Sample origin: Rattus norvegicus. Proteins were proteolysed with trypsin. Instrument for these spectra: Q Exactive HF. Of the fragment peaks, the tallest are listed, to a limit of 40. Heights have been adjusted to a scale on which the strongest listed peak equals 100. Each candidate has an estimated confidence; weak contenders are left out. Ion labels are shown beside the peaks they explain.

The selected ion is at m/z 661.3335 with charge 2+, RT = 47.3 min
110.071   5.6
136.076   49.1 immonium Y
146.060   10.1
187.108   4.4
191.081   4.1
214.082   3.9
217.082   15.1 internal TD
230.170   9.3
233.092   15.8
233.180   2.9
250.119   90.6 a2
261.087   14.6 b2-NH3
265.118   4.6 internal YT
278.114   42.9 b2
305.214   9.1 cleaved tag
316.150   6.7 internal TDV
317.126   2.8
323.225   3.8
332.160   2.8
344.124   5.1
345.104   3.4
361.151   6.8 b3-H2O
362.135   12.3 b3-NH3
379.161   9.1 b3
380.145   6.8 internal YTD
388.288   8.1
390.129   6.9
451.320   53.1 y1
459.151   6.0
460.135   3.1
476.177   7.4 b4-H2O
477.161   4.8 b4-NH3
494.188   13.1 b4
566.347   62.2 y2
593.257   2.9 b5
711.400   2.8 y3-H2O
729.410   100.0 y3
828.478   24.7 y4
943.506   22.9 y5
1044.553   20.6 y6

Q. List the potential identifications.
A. NYTDVYDK[TMTpro]
Conf.: firm

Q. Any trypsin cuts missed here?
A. Missed sites: 0.